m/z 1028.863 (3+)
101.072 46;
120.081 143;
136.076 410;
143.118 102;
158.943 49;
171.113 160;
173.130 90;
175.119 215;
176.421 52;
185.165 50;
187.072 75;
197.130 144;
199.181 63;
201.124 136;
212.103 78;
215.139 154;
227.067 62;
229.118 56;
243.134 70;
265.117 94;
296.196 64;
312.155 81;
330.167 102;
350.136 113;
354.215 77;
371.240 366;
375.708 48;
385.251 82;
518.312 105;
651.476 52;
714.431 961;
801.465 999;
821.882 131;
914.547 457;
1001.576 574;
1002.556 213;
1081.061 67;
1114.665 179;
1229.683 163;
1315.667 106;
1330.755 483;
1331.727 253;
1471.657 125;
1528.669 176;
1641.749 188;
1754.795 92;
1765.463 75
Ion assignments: 801.465 -> y7 | 714.431 -> y6 | 1001.576 -> y9 | 1330.755 -> y12 | 914.547 -> y8 | 136.076 -> imm(Y) | 371.240 -> y3 | 175.119 -> y1 | 1641.749 -> b13 | 1114.665 -> y10 | 1528.669 -> b12 | 1229.683 -> y11 | 171.113 -> internal GL | 215.139 -> a2 | 197.130 -> internal PV | 120.081 -> imm(F) | 201.124 -> internal LS | 1471.657 -> b11 | 350.136 -> internal YEG | 518.312 -> y4 | 143.118 -> internal GL-CO | 330.167 -> a3 | 173.130 -> internal LS-CO | 354.215 -> y3-NH3 | 187.072 -> internal EG | 243.134 -> b2 | 229.118 -> internal DL | 101.072 -> imm(Q)
Proposed peptide: LEDQFQRDFYEGLITDLSLSPVFPVR
Estimated probability: 0.99
Modified residues: none; Molecular formula: C142H214N34O43; Matched intensity: 80%; Bonds covered: 14 of 25; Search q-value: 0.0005; From protein: Beta-galactosidase GanA (ganA, O07012); Position in protein: 584-609; Species: Bacillus subtilis; Measured neutral mass: 3083.567 Da

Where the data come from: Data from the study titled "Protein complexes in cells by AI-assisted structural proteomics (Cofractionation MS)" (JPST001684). Organism of origin: Bacillus subtilis subsp. subtilis str. 168. B. subtilis 168 cells crosslinked in cell with DSSO or untreated, lysed, native size-exclusion co-fractionation, trypsin digestion, C18 cleanup; label-free LC-MS/MS on Q Exactive HF with Ultimate 3000, 90 min gradient; MaxQuant peak lists. The sample: strain: 168. enzyme=trypsin.